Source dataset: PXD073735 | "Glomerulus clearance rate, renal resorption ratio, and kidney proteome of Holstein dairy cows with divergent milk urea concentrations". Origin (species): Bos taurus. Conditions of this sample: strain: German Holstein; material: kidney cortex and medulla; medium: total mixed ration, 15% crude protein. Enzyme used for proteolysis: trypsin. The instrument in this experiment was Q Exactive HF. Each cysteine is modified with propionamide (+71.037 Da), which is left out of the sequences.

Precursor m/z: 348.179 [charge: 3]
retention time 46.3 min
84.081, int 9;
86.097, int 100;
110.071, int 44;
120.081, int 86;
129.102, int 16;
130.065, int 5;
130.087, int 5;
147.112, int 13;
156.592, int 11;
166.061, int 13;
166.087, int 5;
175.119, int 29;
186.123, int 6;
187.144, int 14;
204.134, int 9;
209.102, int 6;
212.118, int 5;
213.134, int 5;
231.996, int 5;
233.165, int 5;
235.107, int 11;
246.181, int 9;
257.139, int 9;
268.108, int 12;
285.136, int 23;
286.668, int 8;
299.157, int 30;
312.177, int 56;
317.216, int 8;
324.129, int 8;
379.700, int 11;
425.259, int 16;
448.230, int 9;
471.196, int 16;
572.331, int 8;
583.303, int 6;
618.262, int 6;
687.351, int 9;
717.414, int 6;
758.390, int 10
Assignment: FHADFLHR
How sure: 99%
Other contenders: none
Elemental formula: C49H67N15O11; Cleavages seen: 7 of 7; Species: Bos taurus; Observed mass: 1041.515 Da
Peak identities: 86.097 (immonium L/I) | 110.071 (immonium H) | 120.081 (immonium F) | 156.592 (y2²⁺) | 175.119 (y1) | 209.102 (int HA) | 213.134 (y3²⁺) | 257.139 (a2) | 285.136 (b2) | 286.668 (y4²⁺) | 299.157 (y7³⁺) | 312.177 (y2) | 324.129 (int HAD) | 379.700 (y6²⁺) | 425.259 (y3) | 448.230 (y7²⁺) | 471.196 (b4) | 572.331 (y4) | 618.262 (b5) | 687.351 (y5) | 758.390 (y6)